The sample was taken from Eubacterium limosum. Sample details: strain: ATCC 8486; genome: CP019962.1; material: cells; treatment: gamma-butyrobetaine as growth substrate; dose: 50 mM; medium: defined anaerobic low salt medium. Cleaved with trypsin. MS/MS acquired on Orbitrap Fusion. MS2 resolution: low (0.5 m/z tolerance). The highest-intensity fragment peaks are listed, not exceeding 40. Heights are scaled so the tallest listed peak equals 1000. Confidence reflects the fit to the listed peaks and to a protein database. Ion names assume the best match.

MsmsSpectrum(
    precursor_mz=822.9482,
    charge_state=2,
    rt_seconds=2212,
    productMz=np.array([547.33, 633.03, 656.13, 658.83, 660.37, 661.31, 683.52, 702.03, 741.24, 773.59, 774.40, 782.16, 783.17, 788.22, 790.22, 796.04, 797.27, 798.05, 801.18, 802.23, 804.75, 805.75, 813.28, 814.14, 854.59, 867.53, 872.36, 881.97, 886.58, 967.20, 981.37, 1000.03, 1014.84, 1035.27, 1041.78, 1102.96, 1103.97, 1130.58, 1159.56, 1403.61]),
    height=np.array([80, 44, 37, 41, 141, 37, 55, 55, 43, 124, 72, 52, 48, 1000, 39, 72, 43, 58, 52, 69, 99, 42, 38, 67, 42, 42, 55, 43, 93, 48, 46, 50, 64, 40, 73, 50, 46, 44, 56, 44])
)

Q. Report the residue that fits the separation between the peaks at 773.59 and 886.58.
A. The separation is 112.99, consistent with leucine or isoleucine (L/I) at residue mass 113.08.

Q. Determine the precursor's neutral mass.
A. Neutral mass = 2 × (m/z − 1.00728) = 1643.882 Da.

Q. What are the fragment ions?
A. y5 547.33, y6 660.37, y7 773.59, y8 886.58, y10 1159.56, y13++ 702.03, b8 872.36, b7-H2O 741.24, parent-H2O++ 814.14, y6 isotope 661.31, y7 isotope 774.40

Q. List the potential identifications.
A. EIGADC[Carbamidomethyl]LIILTAVEK
Probability: 0.99